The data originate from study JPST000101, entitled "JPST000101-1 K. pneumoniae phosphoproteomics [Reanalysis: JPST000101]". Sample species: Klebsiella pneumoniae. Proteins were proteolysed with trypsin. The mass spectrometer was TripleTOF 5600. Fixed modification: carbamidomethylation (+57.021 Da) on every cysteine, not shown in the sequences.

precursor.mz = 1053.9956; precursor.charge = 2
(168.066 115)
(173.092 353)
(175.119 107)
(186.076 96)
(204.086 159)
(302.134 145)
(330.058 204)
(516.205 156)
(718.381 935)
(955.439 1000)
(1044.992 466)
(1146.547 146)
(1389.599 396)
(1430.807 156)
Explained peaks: 175.119 [y(1)], 516.205 [b(4)], 718.381 [y(7)], 1044.992 [precursor-H2O^2+], 1146.547 [y(11)], 1389.599 [b(12)]
Top hit: EDRDANFIAQNDAGTTVNR
Conf.: 60%